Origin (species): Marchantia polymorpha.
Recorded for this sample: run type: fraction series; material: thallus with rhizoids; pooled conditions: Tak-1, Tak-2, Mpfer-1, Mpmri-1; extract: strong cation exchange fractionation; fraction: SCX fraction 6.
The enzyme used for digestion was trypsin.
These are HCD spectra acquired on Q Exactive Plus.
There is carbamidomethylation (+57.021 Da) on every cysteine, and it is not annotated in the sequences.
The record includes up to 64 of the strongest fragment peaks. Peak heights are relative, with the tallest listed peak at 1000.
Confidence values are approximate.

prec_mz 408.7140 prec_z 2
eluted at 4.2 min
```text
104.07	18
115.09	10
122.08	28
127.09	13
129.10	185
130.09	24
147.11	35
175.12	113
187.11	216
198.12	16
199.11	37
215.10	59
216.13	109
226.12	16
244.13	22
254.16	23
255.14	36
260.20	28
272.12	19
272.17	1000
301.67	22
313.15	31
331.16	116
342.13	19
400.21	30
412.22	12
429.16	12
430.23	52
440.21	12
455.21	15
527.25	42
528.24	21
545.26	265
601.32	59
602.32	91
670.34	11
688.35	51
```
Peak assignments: 175.12 y(1), 272.17 y(2), 602.32 y(5), 301.67 y(5) 2+, 215.10 b(2), 430.23 b(4), 545.26 b(5), 254.16 y(2)-H2O, 255.14 y(2)-NH3, 412.22 b(4)-H2O, 527.25 b(5)-H2O, 187.11 a(2), 198.12 int. SK-H2O, 216.13 int. SK, 244.13 int. KD, 313.15 int. SKD-H2O, 331.16 int. SKD
Candidate: DVSKDPR
Reliability: 0.90
Formula: C33H57N11O13
Precursor error: -0.3 ppm
Intensity explained: 78%
Bond coverage: 4 of 6
Source protein: HP domain-containing protein (Mp_1g24640, A0AAF6ATW4)
Location: 630-636
Order not shown by the fragments: D1-V2, S3-K4